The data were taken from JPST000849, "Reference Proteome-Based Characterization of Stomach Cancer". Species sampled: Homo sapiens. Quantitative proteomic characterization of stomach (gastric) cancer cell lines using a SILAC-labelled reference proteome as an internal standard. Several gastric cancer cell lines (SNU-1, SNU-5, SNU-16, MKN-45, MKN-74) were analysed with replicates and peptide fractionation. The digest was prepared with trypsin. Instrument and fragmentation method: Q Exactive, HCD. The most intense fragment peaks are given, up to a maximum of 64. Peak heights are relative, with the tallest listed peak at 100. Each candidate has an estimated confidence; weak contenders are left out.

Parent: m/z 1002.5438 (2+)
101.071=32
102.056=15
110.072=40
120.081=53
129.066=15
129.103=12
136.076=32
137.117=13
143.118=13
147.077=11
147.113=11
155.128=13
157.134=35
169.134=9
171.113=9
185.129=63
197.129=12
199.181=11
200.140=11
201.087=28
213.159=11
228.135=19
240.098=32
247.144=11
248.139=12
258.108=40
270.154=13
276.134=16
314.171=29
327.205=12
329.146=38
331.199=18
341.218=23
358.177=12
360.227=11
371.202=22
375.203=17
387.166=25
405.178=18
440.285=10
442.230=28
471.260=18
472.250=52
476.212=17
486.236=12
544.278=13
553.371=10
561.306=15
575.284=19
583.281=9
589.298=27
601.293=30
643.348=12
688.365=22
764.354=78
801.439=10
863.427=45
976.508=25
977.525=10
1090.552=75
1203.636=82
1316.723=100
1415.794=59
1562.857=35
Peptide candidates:
1. LAEQFVLLNLVYETTDK[+8.0142] (prob. 0.99)
Modified residues: a heavy SILAC label on K17
Molecular formula: C86[13C]6H146N18[15N]2O29
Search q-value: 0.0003
Species: Homo sapiens
Residues whose order the peaks leave open: L1-A2
Peak assignments:
  155.128 y1
  270.154 y2
  371.202 y3
  472.250 y4
  601.293 y5
  764.354 y6
  863.427 y7
  976.508 y8
  1090.552 y9
  1203.636 y10
  1316.723 y11
  1415.794 y12
  1562.857 y13
  185.129 b2
  314.171 b3
  442.230 b4
  589.298 b5
  688.365 b6
  137.117 y1-H2O
  583.281 y5-H2O
  157.134 a2
  561.306 a5
  200.140 internal LN-CO
  201.087 internal AE
  213.159 internal VL
  228.135 internal LN
  240.098 internal EQ-H2O
  247.144 internal FV
  248.139 internal QF-CO
  258.108 internal EQ
  276.134 internal QF
  327.205 internal NLV
  329.146 internal AEQ
  341.218 internal LLN
  360.227 internal FVL
  375.203 internal QFV
  387.166 internal EQF-H2O
  405.178 internal EQF
  440.285 internal VLLN
  476.212 internal AEQF
  101.071 immonium Q
  102.056 immonium E
  120.081 immonium F
  136.076 immonium Y